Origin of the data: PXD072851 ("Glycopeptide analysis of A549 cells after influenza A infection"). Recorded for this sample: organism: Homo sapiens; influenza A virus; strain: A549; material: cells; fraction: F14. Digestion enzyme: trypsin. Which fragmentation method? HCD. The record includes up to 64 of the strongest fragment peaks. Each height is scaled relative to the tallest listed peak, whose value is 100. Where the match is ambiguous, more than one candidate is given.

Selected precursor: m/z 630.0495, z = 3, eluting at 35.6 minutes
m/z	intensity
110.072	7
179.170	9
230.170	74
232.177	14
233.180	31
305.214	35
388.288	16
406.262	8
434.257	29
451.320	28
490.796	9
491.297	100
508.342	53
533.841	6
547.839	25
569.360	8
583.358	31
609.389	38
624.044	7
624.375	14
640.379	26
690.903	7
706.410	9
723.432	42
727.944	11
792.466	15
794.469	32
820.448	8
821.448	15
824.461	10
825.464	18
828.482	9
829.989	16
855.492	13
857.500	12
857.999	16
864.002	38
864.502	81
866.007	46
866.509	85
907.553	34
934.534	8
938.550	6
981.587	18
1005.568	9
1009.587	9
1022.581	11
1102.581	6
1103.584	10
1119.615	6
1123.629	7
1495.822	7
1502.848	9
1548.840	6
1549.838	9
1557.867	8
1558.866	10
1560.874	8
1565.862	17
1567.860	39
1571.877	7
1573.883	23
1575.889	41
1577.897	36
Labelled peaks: 451.32 y1 +K[TMTpro], 508.34 y2 +G, 609.39 y3 +T, 723.43 y4 +N, 794.47 y5 +A, 907.55 y6 +L, 1022.58 y7 +D, 727.94 y8^2 +K[TMTpro], 434.26 b1 +[TMTpro]-E, 981.59 b3 +K[TMTpro]D, 491.30 b3^2, 547.84 b4^2 +L, 583.36 b5^2 +A, 640.38 b6^2 +N, 690.90 b7^2 +T, 706.41 y4-NH3, 406.26 a1, 624.04 precursor-H2O^3, 624.38 precursor-NH3^3, 305.21 intact tag
Peptide: [TMTpro]-EK[TMTpro]DLANTGK[TMTpro]
ID confidence: 99%
Mods: a TMTpro tag on the N-terminus, a TMTpro tag on K2 and a TMTpro tag on K9
Elemental formula: C64[13C]21H145N15[15N]6O25
Theoretical neutral mass: 1887.1247 Da
Error: +1.0 ppm
Bond coverage: 8 of 8
Species: Homo sapiens
Neutral mass: 1887.127 Da